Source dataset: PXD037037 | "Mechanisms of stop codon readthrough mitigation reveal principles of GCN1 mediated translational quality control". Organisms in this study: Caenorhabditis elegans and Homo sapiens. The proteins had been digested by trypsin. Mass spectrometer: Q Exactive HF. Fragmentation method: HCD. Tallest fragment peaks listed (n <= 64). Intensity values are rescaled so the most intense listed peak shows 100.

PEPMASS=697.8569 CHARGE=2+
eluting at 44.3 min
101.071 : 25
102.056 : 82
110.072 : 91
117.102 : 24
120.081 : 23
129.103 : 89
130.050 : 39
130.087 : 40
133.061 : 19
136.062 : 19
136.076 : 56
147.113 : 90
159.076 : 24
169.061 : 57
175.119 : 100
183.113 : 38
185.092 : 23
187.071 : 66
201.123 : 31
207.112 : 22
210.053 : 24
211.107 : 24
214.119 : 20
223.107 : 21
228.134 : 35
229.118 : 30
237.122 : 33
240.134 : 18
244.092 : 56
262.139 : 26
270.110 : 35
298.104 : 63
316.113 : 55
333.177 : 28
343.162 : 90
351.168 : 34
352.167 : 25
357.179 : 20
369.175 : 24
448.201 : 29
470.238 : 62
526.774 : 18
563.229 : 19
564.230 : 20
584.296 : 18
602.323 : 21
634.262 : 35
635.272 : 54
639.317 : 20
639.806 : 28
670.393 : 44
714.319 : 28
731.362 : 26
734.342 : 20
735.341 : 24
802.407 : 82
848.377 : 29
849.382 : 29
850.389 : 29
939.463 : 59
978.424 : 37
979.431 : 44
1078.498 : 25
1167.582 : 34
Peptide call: VQDLHAENEALR, confident, 99%
Molecular formula: C58H95N19O21; Mass error: +3.0 ppm; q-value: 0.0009; Taxon: Caenorhabditis elegans
Peak assignments:
175.119: y1
602.323: y5
731.362: y6
802.407: y7
939.463: y8
470.238: y8(2+)
526.774: y9(2+)
1167.582: y10
584.296: y10(2+)
228.134: b2
343.162: b3
357.179: y6-H2O(2+)
639.317: y11-H2O(2+)
639.806: y11-NH3(2+)
211.107: b2-NH3
101.071: imm(Q)
102.056: imm(E)
110.072: imm(H)